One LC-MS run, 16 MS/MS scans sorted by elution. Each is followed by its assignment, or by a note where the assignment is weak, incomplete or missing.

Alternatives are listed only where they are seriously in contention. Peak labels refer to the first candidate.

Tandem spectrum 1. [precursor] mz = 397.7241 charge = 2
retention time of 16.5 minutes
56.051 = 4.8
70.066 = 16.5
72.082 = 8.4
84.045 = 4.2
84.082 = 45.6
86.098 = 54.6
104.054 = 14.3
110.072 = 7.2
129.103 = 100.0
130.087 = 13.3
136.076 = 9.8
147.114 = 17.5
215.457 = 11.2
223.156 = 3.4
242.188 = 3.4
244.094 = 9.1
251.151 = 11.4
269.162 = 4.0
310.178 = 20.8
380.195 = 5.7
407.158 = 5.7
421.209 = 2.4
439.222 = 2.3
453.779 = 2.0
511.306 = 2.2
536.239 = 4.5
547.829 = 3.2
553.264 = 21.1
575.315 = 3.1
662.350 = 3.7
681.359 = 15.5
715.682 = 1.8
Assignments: 147.114 = y_1 +K, 439.222 = y_3 +YE, 553.264 = y_5 +GG, 681.359 = y_6 +K, 242.188 = b_2 +LK, 129.103 = y_1-18, 130.087 = y_1-17, 421.209 = y_3-18, 536.239 = y_5-17, 407.158 = GGYE internal, 84.045 = E-18 immonium, 84.082 = K-17 immonium, 86.098 = L/I immonium, 136.076 = Y immonium
Sequences that fit:
1. LKGGYEK (65%)

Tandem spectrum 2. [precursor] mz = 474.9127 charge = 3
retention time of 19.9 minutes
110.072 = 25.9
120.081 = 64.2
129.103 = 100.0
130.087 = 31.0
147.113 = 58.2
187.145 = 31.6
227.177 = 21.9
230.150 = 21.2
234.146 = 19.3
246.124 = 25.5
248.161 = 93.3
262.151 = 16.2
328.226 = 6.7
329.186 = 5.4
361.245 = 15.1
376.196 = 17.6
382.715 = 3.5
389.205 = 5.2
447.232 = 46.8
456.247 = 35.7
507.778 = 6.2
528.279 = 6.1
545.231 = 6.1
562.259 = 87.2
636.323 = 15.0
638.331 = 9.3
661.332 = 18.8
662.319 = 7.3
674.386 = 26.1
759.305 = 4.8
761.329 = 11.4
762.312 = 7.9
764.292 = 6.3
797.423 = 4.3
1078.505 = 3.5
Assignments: none made
Sequences that fit: no confident match

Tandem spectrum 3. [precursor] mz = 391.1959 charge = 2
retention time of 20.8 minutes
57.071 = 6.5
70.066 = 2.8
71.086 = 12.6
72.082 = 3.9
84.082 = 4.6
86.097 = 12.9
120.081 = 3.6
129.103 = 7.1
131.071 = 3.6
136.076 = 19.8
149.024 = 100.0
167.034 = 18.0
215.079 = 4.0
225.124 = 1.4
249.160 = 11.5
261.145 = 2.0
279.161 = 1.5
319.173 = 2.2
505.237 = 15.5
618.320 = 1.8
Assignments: 319.173 = y_3 +GSR, 505.237 = y_5 +GE, 618.320 = y_6 +I, 249.160 = a_2, 86.097 = L/I immonium, 136.076 = Y immonium
Sequences that fit:
1. YIGEGSR (75%)

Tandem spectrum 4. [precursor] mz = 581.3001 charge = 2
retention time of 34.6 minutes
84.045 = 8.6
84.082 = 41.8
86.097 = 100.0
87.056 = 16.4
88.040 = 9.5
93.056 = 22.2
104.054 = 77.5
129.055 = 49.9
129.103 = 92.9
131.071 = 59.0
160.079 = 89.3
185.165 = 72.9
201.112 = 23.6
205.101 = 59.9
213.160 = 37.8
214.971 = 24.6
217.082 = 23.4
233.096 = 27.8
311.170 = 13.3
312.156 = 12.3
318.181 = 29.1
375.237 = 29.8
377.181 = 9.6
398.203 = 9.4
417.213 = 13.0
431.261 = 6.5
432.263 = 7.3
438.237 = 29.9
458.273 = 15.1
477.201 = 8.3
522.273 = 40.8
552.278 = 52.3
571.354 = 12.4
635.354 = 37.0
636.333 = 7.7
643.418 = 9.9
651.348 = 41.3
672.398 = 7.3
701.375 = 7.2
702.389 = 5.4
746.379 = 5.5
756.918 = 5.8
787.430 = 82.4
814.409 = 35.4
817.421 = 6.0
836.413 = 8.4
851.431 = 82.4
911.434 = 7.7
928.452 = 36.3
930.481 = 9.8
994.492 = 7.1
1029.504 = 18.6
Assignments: none made
Sequences that fit: unidentified
Seems to contain ions of: MTNYVNYGAK/2 at m/z 580.77, with 233.096 = b_2, 438.237 = y_4, 552.278 = y_5, 651.348 = y_6, 814.409 = y_7, 928.452 = y_8, 1029.504 = y_9

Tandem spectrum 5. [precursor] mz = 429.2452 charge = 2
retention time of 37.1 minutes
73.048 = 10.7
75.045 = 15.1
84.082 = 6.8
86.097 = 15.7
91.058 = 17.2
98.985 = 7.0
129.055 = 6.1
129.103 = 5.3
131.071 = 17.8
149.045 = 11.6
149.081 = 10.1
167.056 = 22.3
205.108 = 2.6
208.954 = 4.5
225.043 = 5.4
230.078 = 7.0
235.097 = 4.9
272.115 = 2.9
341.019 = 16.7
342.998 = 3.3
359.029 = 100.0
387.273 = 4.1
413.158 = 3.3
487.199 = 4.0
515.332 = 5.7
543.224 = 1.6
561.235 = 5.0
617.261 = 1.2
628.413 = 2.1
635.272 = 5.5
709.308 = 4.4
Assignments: 387.273 = y_3 +IVR, 515.332 = y_4 +Q, 628.413 = y_5 +I, 230.078 = b_2 +DN, 86.097 = L/I immonium
Sequences that fit:
1. DNIQIVR (65%)

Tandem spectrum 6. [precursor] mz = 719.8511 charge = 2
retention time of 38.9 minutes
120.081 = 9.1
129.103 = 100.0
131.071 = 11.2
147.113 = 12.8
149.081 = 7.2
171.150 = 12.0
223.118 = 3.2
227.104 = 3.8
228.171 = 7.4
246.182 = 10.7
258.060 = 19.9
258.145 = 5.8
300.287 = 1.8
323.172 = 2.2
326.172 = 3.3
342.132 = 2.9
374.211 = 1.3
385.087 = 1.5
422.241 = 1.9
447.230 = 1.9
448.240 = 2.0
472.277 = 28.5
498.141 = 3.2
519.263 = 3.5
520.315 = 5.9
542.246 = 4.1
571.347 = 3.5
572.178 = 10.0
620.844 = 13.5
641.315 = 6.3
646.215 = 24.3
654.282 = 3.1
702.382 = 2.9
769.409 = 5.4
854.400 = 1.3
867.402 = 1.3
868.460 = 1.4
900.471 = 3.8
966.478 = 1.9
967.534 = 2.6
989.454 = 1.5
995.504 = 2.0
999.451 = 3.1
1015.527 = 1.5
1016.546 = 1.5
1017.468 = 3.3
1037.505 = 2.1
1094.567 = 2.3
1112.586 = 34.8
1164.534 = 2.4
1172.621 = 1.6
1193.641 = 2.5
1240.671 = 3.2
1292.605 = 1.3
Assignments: 147.113 = y_1 +K, 422.241 = y_3 +FQ, 1037.505 = y_8, 519.263 = y_8^2, 654.282 = b_6, 854.400 = b_8 +IS, 1017.468 = b_9 +Y, 1164.534 = b_10 +F, 1292.605 = b_11 +Q, 129.103 = y_1-18, 258.145 = y_2-17, 999.451 = b_9-18, 120.081 = F immonium
Sequences that fit:
1. SSINHDISYFQK (90%)
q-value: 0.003
Order not shown by the fragments: S1-N4, H5-D6, I7-S8
Probably mixed in: VVKPDETVVPEVK/2 at m/z 719.91, with 246.182 = y_2, 472.277 = y_4, 571.347 = y_5, 769.409 = b_7, 1015.527 = y_9, 1112.586 = y_10, 1193.641 = b_11

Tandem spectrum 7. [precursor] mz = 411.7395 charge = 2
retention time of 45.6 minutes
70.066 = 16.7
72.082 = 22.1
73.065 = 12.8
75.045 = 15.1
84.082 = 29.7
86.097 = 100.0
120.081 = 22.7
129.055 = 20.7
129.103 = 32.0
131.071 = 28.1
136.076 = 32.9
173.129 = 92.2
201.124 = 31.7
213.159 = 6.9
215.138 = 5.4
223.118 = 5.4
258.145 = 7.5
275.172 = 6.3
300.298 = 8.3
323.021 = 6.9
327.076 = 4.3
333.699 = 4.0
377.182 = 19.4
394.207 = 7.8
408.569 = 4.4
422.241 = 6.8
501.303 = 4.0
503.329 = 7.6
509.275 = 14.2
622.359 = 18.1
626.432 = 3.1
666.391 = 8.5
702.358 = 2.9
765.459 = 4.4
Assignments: 275.172 = y_2 +QK, 422.241 = y_3 +F, 509.275 = y_4 +S, 622.359 = y_5 +L, 201.124 = b_2 +SL, 129.103 = y_1-18, 258.145 = y_2-17, 173.129 = a_2, 84.082 = K-17 immonium, 86.097 = L/I immonium, 120.081 = F immonium
Sequences that fit:
1. SLLSFQK (80%)

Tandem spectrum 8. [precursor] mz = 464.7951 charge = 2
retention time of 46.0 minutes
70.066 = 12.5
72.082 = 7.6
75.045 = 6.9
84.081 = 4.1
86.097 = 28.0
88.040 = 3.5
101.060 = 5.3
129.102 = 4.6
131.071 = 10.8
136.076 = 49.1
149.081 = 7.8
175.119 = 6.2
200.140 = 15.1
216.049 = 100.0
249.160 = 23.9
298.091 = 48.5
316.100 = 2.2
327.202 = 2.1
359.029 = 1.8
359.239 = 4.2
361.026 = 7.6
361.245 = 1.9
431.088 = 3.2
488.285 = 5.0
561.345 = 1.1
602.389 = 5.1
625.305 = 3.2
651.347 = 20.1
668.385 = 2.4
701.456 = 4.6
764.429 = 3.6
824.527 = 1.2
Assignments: 361.245 = y_3 +TIK, 602.389 = y_5 +LQ, 701.456 = y_6 +V, 327.202 = b_3 +NLV, 129.102 = y_1-18, 200.140 = a_2, 72.082 = V immonium, 84.081 = K-17 immonium, 86.097 = L/I immonium
Sequences that fit:
1. NLVLQTIK (45%)
Probably mixed in: YLYEIAR/2 at m/z 464.25, with 175.119 = y_1, 359.239 = y_3, 488.285 = y_4, 651.347 = y_5, 764.429 = y_6

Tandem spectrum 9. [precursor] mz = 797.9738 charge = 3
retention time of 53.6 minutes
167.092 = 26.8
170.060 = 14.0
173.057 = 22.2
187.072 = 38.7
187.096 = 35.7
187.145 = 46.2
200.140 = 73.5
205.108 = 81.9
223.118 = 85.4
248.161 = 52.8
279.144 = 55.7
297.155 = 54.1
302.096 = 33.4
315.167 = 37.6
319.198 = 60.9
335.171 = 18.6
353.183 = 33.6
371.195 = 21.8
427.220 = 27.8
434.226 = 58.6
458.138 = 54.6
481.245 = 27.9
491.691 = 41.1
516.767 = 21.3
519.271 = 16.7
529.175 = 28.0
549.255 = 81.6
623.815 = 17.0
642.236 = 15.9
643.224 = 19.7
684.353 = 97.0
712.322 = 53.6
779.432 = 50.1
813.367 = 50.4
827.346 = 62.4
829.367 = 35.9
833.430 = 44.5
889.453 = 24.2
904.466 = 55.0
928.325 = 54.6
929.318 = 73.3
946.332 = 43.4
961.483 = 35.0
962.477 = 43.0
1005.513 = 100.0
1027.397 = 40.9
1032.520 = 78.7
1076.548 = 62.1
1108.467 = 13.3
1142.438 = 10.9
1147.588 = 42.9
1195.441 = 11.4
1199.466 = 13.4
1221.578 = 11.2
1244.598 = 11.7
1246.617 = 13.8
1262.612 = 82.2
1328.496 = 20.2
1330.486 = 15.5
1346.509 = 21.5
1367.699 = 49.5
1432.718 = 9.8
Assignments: none made
Sequences that fit: unassigned

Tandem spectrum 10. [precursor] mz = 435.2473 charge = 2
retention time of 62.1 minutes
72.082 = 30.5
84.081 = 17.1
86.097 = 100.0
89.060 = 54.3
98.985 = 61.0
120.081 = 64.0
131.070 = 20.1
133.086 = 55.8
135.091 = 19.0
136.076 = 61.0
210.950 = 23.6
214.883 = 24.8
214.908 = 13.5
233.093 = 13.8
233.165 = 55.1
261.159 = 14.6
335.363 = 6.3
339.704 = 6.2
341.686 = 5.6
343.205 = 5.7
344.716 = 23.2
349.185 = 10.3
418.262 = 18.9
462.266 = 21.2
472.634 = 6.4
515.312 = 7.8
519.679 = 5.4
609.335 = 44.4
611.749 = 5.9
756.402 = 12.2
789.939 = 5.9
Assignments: 349.185 = y_3 +SSR, 462.266 = y_4 +L, 609.335 = y_5 +F, 756.402 = y_6 +F, 261.159 = b_2 +LF, 233.165 = a_2, 86.097 = L/I immonium, 120.081 = F immonium
Sequences that fit:
1. LFFLSSR (85%)
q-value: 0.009
Order not shown by the fragments: S5-R7

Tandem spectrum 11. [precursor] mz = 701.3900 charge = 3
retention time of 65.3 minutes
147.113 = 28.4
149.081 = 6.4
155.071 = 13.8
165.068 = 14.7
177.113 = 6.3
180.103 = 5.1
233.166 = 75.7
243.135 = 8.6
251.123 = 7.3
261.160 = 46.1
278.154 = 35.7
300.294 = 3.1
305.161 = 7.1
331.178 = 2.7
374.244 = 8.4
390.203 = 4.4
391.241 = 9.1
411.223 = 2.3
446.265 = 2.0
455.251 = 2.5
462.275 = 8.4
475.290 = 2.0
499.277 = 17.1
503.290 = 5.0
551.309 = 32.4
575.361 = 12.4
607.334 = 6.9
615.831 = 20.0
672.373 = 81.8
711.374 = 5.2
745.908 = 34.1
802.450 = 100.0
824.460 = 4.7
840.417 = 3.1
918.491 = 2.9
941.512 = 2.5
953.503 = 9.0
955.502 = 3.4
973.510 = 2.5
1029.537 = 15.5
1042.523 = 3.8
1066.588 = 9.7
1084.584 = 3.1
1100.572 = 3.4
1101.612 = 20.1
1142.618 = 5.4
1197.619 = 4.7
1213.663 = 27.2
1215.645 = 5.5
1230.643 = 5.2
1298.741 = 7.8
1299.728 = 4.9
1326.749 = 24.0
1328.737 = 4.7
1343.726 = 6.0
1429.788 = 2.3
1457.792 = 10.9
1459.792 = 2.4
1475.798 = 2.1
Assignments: 147.113 = y_1 +K, 278.154 = y_2 +M, 374.244 = b_3 +IIF, 1100.572 = b_9, 1213.663 = b_10 +I, 607.334 = b_10^2, 1326.749 = b_11 +L
Sequences that fit:
1. IIFNRINNDILRDINMK (30%)

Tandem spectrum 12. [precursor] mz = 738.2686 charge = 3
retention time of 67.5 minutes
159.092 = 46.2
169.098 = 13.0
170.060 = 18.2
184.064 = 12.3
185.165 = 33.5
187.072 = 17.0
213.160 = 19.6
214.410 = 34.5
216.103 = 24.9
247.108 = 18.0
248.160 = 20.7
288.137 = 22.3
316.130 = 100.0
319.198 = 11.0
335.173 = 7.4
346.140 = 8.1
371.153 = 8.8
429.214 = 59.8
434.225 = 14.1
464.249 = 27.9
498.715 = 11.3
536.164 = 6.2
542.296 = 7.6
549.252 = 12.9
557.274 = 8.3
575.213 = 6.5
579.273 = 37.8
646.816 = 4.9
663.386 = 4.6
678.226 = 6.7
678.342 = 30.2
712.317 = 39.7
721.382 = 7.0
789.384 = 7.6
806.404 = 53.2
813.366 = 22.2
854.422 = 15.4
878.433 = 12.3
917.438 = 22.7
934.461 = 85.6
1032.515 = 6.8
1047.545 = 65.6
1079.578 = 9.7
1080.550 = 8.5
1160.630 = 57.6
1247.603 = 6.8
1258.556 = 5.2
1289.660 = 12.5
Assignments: none made
Sequences that fit: unknown
Seems to contain ions of: WELLQQVDTSTR/2 at m/z 738.38, with 316.130 = b_2, 429.214 = b_3, 464.249 = y_4, 542.296 = b_4, 579.273 = y_5, 678.342 = y_6, 806.404 = y_7, 934.461 = y_8, 1047.545 = y_9, 1160.630 = y_10

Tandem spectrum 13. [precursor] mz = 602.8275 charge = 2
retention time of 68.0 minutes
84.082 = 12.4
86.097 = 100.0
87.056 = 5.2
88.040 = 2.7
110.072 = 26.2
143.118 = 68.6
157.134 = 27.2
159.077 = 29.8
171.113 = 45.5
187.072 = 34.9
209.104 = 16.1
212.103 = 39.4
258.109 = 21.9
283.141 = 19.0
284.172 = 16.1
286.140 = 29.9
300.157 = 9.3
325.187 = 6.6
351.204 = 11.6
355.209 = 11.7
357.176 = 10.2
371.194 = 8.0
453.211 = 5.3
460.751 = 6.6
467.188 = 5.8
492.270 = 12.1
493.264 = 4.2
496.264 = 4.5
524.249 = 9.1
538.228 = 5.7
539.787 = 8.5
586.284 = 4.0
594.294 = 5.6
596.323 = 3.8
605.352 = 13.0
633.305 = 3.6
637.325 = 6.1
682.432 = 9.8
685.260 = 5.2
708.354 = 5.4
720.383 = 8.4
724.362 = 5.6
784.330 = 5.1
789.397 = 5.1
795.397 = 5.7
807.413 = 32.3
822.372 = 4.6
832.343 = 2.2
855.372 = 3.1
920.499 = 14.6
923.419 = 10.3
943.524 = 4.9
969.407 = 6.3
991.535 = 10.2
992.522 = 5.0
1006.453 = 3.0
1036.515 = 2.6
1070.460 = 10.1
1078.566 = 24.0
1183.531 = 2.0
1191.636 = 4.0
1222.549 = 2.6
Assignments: none made
Sequences that fit: no peptide assigned

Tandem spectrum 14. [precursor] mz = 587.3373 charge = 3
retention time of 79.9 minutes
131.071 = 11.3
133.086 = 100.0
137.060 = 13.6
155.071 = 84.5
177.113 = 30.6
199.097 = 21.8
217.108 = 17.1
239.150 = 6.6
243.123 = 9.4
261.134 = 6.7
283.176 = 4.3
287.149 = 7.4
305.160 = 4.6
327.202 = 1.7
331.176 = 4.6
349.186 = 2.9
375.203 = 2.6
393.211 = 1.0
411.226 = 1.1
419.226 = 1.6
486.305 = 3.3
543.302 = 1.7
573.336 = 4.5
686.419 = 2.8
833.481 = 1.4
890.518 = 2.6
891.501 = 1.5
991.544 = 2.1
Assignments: 486.305 = y_4, 573.336 = y_5 +S, 686.419 = y_6 +L, 833.481 = y_7 +F, 890.518 = y_8 +G, 991.544 = y_9 +T
Sequences that fit:
1. LTTSPAVVTGFLSPTLR (90%)
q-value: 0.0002
Order not shown by the fragments: L1-V8, P14-R17

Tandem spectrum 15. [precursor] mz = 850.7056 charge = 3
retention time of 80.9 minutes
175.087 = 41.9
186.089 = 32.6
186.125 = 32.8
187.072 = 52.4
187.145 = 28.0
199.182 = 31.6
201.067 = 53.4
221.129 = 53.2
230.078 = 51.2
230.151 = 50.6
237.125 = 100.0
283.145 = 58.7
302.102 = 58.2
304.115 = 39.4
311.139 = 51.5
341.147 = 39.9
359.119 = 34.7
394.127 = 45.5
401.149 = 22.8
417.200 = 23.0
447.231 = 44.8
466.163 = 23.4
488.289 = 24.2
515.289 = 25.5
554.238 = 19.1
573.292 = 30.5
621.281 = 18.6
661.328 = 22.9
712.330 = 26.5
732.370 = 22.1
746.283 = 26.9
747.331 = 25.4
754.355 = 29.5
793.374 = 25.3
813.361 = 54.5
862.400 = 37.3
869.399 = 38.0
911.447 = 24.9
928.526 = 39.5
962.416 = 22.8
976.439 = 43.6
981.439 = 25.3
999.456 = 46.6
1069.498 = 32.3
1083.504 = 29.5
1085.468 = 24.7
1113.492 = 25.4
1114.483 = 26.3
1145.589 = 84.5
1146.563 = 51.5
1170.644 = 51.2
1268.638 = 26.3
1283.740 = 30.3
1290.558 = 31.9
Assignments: none made
Sequences that fit: unassigned

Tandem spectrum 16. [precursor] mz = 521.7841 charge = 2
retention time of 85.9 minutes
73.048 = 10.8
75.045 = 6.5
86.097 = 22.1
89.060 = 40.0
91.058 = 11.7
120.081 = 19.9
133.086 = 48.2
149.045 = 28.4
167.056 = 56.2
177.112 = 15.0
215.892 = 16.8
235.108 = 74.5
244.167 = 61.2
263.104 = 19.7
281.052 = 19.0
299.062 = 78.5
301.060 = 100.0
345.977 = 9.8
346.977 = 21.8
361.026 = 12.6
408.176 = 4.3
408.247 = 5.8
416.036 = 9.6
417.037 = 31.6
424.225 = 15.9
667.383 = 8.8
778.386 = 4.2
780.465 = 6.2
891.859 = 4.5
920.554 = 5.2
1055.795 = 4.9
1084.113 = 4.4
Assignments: 244.167 = y_2 +PK, 667.383 = y_5 +FYI, 780.465 = y_6 +L, 263.104 = b_2 +DF, 235.108 = a_2, 424.225 = LFY internal, 86.097 = L/I immonium, 120.081 = F immonium
Sequences that fit:
1. DFLFYIPK (45%)

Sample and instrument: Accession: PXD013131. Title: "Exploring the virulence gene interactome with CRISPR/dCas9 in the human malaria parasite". Material from Plasmodium falciparum 3D7 was analysed. Sample conditions: strain: 3D7. The digest was prepared with trypsin. The peptide ions were fragmented by HCD; the mass spectrometer was Q Exactive HF-X.